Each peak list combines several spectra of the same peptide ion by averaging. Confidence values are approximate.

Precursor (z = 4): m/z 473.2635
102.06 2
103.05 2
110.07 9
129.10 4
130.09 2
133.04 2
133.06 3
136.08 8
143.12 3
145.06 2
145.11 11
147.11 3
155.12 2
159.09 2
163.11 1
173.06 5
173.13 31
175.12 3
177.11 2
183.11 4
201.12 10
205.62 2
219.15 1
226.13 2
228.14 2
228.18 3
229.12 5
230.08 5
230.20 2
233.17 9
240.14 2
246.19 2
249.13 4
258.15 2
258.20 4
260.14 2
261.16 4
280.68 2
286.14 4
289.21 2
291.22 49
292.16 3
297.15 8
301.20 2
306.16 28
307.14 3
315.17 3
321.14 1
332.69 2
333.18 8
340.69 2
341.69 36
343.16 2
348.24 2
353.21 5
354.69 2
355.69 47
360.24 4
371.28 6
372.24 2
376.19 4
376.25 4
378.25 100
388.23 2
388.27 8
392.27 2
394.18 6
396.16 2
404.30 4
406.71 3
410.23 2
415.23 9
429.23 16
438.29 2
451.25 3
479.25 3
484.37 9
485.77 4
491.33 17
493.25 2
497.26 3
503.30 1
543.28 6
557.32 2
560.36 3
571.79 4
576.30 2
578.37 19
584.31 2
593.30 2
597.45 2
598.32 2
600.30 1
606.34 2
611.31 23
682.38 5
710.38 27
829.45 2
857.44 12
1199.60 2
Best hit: (itraq4)-AHGSNVFLDGGLSLSK(itraq4)
Certainty: 0.99
Chemical formula: C78[13C]6H136N22[15N]2O25; Share of listed intensity explained: 73%; Residues whose order the peaks leave open: A1-H2
Identified fragments: immonium H 110.07, internal GS 145.06, whole tag 145.11, internal DG 173.06, internal LS-CO 173.13, b2++ 177.11, internal LS-H2O 183.11, internal LS 201.12, b3++ 205.62, internal GGL 228.14, internal LD 229.12, internal DGG 230.08, internal FL-CO 233.17, internal GLS-H2O 240.14, b4++ 249.13, internal GLS 258.15, internal FL 261.16, y4-H2O++ 280.68, internal LDG 286.14, y1 291.22, b5-H2O++ 297.15, b5++ 306.16, internal GGLS 315.17, internal LDGG 343.16, b2 353.21, b6++ 355.69, y2-H2O 360.24, internal FLD 376.19, y2 378.25, internal HGSN 396.16, b3 410.23, b7++ 429.23, b4-H2O 479.25, b8++ 485.77, y3 491.33, b4 497.26, b9++ 543.28, y4-H2O 560.36, b10++ 571.79, y4 578.37, b5-H2O 593.30, b11++ 600.30, b5 611.31, a6 682.38, b6 710.38, y15-NH3++ 829.45, b7 857.44, b11 1199.60

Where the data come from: Organism(s): Plasmodium falciparum. Fragmentation method: HCD.